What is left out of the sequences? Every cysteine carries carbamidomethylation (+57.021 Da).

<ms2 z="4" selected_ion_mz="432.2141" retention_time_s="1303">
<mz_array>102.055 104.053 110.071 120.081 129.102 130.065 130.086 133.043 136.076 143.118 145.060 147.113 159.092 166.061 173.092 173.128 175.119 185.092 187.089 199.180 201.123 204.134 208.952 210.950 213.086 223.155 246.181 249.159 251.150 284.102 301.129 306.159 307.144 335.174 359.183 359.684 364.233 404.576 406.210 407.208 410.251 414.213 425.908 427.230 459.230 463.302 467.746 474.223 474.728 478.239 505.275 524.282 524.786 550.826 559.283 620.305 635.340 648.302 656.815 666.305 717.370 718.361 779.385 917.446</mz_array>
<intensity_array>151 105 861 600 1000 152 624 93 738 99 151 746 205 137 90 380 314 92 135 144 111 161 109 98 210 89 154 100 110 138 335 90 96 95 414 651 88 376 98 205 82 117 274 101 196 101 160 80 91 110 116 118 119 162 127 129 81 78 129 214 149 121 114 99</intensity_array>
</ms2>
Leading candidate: LYHPNNAHLGMATMR [near certain, 99%]
PTMs: none
Formula: C74H116N24O20S2
Calculated mass: 1724.8239 Da
Error: +2.0 ppm
Share of listed intensity explained: 26%
Bond coverage: 8 of 14
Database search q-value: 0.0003
Protein: [histone H3]-lysine(4) N-trimethyltransferase (LOC106563251, A0A1S3KZQ2)
Protein's organism: Salmo salar
Neutral mass: 1724.827 Da
Interpreted peaks: 110.071 (H immonium) | 136.076 (Y immonium) | 175.119 (y1) | 666.305 (y6) | 407.208 (y3) | 656.815 (y12(2+)) | 559.283 (b10(2+)) | 414.213 (b3) | 779.385 (y7) | 478.239 (y4) | 104.053 (M immonium) | 249.159 (a2) | 474.728 (b8(2+) isotope) | 306.159 (y2) | 474.223 (b8(2+)) | 648.302 (y6-H2O)

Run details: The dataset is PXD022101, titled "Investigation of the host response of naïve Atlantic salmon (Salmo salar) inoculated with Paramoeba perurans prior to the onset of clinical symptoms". Taxon: Salmo salar. Peptides were produced with trypsin as the protease. Measured on Q Exactive (HCD).